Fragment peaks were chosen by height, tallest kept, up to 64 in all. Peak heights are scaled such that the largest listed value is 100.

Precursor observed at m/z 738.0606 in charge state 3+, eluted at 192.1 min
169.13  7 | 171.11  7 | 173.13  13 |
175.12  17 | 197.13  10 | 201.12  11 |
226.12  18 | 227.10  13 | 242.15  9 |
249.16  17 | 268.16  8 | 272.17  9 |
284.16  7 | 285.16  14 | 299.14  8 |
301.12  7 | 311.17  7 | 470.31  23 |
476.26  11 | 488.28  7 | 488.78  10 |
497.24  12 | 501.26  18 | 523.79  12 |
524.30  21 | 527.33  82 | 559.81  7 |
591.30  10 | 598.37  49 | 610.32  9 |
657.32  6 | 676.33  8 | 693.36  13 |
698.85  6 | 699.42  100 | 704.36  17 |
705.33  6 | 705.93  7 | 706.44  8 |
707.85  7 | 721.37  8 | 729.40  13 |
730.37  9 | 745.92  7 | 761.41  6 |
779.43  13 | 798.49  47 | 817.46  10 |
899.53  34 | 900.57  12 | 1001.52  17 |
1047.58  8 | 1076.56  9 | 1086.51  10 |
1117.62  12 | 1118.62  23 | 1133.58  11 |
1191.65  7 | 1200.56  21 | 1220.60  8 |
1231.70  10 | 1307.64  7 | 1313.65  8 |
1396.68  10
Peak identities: y4 470.31, y5 +G 527.33, y6 +A 598.37, y7 +T 699.42, y8 +V 798.49, y9 +T 899.53, b9 1086.51, b10 +N 1200.56, b11 +L 1313.65, b12-H2O 1396.68, a2 249.16, AGP internal 226.12, GEN internal 301.12
First choice: LYYTFP(ox)VGENLTVTAGPVVR 35%
Observed mass: 2211.160 Da

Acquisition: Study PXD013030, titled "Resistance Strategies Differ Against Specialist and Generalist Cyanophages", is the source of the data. Experimental condition: organism: Synechococcus; treatment: cyanophage infection. Digestion: trypsin. MS2 spectra: HCD, acquired on Q Exactive.